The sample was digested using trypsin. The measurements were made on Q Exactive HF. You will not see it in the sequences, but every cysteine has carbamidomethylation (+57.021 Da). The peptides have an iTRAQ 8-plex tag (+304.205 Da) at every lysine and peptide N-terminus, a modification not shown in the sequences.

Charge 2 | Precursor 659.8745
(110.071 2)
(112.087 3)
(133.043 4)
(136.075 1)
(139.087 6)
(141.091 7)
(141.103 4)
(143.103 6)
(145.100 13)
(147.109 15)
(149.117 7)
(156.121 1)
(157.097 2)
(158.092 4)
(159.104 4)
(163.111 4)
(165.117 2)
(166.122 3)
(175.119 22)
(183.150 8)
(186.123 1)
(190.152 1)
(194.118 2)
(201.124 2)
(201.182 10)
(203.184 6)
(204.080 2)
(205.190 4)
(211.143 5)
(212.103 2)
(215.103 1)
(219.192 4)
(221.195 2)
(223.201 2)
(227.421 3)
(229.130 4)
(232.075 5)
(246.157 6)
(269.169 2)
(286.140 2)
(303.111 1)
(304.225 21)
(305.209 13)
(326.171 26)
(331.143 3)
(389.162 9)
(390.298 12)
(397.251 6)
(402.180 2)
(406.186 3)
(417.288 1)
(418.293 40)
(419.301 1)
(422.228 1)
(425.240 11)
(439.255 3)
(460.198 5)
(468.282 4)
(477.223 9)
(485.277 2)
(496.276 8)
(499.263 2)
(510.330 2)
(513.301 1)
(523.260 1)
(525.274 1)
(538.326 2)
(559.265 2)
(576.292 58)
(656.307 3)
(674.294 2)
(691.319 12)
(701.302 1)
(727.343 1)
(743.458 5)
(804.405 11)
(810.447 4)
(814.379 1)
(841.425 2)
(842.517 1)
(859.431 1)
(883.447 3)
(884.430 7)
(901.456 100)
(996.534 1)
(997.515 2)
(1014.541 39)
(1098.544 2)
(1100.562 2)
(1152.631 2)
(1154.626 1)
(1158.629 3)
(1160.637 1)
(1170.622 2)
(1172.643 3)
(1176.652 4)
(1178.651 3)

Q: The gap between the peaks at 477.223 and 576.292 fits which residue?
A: A residue mass of 99.068, that of valine (V), matches the observed gap of 99.069.

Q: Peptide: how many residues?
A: It has 9 residues.

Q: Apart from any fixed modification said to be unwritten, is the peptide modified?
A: No.

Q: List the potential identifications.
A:
1. LPLDVACAR	0.99

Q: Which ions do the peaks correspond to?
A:
175.119	y1
246.157	y2
406.186	y3
477.223	y4
576.292	y5
691.319	y6
804.405	y7
901.456	y8
418.293	b1
743.458	b4
158.092	y1-NH3
229.130	y2-NH3
389.162	y3-NH3
460.198	y4-NH3
559.265	y5-NH3
674.294	y6-NH3
883.447	y8-H2O
884.430	y8-NH3
390.298	a1
183.150	PL-CO internal
204.080	AC-CO internal
211.143	PL internal
215.103	DV internal
232.075	AC internal
286.140	DVA internal
303.111	ACA internal
326.171	PLD internal
331.143	VAC internal
402.180	VACA internal
425.240	PLDV internal
496.276	PLDVA internal
656.307	PLDVAC internal
112.087	Imm-R-NH3
133.043	Imm-C(cam)

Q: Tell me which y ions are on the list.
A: y1, y2, y3, y4, y5, y6, y7 and y8.

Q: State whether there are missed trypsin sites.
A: Zero missed sites.

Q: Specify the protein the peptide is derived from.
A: Plectin (PLEC, A0A452FMX3), residues 2755 to 2763 (other genes whose proteins hold it: 10).